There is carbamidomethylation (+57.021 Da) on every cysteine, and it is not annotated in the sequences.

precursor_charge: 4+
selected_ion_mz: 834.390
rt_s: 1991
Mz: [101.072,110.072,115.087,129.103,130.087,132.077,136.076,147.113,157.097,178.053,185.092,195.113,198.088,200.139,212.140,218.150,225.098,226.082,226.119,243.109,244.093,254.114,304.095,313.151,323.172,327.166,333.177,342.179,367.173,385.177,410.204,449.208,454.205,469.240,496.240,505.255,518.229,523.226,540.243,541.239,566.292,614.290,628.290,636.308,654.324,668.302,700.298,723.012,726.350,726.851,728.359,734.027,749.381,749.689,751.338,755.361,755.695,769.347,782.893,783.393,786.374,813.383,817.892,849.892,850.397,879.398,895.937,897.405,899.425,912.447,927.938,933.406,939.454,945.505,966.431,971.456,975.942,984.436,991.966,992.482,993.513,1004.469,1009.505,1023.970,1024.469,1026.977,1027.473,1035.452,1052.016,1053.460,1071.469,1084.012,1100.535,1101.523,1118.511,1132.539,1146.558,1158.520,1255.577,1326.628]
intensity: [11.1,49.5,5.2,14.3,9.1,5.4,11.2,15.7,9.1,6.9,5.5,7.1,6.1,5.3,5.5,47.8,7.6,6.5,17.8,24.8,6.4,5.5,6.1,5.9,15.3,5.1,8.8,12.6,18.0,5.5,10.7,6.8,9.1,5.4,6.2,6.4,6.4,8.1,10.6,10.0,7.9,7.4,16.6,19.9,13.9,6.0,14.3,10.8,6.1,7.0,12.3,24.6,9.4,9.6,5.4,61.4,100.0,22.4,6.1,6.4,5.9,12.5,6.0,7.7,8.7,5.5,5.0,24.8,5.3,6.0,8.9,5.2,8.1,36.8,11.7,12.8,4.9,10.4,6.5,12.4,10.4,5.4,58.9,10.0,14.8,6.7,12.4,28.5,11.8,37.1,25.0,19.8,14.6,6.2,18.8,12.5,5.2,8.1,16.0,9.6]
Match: TQHSSLDQSSPPQSGVSTSYNHPVLGM(+15.99)YDAK, probability 0.99
Modifications: oxidation on M27
Molecular formula: C141H216N40O52S
Monoisotopic mass: 3333.5208 Da
Matched intensity: 73%
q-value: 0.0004
Identified fragments:
mz,ion
101.072,imm. Q
110.072,imm. H
129.103,y1-H2O
130.087,y1-NH3
136.076,imm. Y
147.113,y1
157.097,int GV
185.092,int SP
195.113,int PP
200.139,y2-H2O
218.150,y2
225.098,int HS
226.119,int PQ
244.093,int DQ
313.151,int PQS
323.172,int PPQ
333.177,y3
367.173,b3
385.177,b7 2+
410.204,int SPPQ
449.208,b8 2+
454.205,b4
469.240,int PQSGV
496.240,y4
505.255,y9 2+
523.226,b5-H2O
541.239,b5
566.292,int PPQSGV
636.308,b6-H2O
654.324,b6
700.298,y6
723.012,y20 3+
749.381,y7-CH4SO
751.338,b7-H2O
755.361,y21 3+
755.695,y21 3+ isotope
769.347,b7
813.383,y7
817.892,y15-CH4SO 2+
849.892,y15 2+
850.397,y15 2+ isotope
879.398,b8-H2O
895.937,y17-CH4SO 2+
897.405,b8
899.425,y16 2+
912.447,y8
927.938,y17 2+
939.454,y18-CH4SO 2+
945.505,y9-CH4SO
966.431,b9-H2O
971.456,y18 2+
984.436,b9
992.482,y9-NH3
1009.505,y9
1026.977,y19-NH3 2+
1027.473,y19-NH3 2+ isotope
1052.016,y20-CH4SO 2+
1053.460,b10-H2O
1071.469,b10
1084.012,y20 2+
1100.535,y21-CH4SO 2+
1132.539,y21 2+
1146.558,y10

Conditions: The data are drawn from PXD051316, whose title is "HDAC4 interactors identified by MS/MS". Species of origin: Homo sapiens. Recorded for this sample: strain: SK-LMS-1; material: cell lysate; genotype: HDAC4-GFP expression; treatment: HDAC4-GFP pull-down (GFP-Trap beads); extract: immunoprecipitate, in-gel trypsin digest; method: nano LC-MS/MS, Top20 data-dependent acquisition. The proteins underwent trypsin digestion. Fragmentation: HCD.